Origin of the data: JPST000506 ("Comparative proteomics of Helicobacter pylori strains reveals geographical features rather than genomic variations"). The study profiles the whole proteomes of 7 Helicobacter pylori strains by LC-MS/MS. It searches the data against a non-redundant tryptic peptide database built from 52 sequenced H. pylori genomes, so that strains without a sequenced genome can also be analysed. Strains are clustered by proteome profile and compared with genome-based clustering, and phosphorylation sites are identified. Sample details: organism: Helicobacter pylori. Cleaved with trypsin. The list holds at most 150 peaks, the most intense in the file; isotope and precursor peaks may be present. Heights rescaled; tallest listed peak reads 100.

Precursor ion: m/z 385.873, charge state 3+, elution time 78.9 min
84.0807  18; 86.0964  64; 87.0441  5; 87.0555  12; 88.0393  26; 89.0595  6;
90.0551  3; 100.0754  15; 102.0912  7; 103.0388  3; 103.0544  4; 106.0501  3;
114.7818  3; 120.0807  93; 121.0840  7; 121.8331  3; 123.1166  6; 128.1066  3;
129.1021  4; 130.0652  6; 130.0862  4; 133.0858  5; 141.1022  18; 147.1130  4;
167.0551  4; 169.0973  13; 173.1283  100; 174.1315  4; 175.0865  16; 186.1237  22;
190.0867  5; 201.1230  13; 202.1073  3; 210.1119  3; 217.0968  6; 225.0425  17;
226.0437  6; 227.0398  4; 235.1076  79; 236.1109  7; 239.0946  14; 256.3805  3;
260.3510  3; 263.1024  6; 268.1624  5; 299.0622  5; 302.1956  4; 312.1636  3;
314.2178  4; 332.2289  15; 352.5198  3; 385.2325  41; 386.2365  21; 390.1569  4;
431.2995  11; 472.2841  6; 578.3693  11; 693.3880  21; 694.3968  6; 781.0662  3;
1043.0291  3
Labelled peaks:
173.1283  SL-28 internal
120.0807  F immonium
235.1076  a2
86.0964  L/I immonium
88.0393  a1
693.3880  y5
84.0807  K-17 immonium
332.2289  y2
201.1230  SL internal
431.2995  y3
578.3693  y4
236.1109  a2 13C
121.0840  F immonium 13C
263.1024  b2
694.3968  y5 13C
174.1315  SL-28 internal 13C
129.1021  y1-18
130.0862  y1-17
147.1130  y1
314.2178  y2-18
Top candidate: DFSLDFVK[+57.0215]K
P(correct): 0.75
Next best: something unlisted 0.25
Precursor neutral mass: 1154.597 Da